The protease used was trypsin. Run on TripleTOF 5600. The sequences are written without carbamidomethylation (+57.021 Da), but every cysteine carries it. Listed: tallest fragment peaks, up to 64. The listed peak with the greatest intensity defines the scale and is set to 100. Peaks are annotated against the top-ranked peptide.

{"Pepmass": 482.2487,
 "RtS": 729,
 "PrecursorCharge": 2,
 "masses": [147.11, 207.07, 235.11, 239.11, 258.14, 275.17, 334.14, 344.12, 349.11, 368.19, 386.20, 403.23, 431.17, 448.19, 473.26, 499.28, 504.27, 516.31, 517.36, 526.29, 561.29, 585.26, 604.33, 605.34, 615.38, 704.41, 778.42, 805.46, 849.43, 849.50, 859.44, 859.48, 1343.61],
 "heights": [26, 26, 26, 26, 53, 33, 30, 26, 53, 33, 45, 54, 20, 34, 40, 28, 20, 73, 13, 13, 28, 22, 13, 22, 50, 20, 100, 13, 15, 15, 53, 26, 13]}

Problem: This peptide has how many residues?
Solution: It has 8 residues.

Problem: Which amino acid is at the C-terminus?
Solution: Lysine (K)

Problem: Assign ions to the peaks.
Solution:
y6	778.42
y4	516.31
y3	403.23
y2-NH3	258.14
b3	349.11
y5	615.38
y3-NH3	386.20
b4	448.19
y2	275.17
int AM[+31.9898]V	334.14
y4-NH3	499.28
b4-NH3	431.17
y7	849.43

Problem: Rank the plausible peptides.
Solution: NAM[+31.9898]VLQQK (fairly confident)

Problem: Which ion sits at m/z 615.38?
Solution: m/z: 615.38 | Ion: y5 | Description: the last 5 residues (VLQQK), charge 1+

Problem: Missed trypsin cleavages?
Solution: No missed sites.